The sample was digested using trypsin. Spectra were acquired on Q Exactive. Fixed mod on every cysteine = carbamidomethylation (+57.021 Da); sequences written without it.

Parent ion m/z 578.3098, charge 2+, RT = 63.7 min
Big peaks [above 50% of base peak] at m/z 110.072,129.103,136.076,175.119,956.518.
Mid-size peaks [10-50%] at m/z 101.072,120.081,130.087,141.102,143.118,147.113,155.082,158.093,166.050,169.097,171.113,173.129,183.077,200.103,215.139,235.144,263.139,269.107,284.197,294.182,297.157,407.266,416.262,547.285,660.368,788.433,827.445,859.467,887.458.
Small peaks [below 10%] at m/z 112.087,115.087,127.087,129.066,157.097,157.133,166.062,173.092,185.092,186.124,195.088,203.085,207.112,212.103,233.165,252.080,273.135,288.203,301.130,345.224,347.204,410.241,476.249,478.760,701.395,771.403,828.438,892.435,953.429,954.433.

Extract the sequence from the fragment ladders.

Since the precursor at m/z 578.3098 has charge 2+, its neutral mass is 1154.605 Da.

The y ions, taken from the C-terminus, build up from water plus a proton (19.018):
y1 175.119: +156.101 = R
y3 347.204: +172.085 = a gap that fits A + T (order open)
y4 476.249: +129.045 = E
y5 547.285: +71.036 = A
y6 660.368: +113.083 = L/I
y7 788.433: +128.065 = Q
y8 859.467: +71.034 = A
y9 956.518: +97.051 = P
From the end of the y ladder to the whole peptide (MH+): 199.09 = a gap that fits A + Q (order open)

In the b series, reading runs from the N-terminus and begins at a proton (1.007):
b2 200.103: +199.096 = a gap that fits A + Q (order open)
b3 297.157: +97.054 = P

These steps get as far as <199.096>PAQLAE<172.085>R, leaving the gaps open. Any L could be I.

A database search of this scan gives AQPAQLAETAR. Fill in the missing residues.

The gap of 199.096 is AQ, calculated 199.096.
The gap of 172.085 is TA, calculated 172.085.
Whole peptide: calculated 1154.604 Da, measured 1154.605.

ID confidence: 99%
Peaks accounted for: 101.072 [Q immonium], 112.087 [R-NH3 immonium], 158.093 [y1-NH3], 175.119 [y1], 183.077 [b2-NH3], 200.103 [b2], 297.157 [b3], 347.204 [y3], 410.241 [int. PAQL], 476.249 [y4], 478.760 [y9^2], 547.285 [y5], 660.368 [y6], 771.403 [y7-NH3], 788.433 [y7], 859.467 [y8], 956.518 [y9]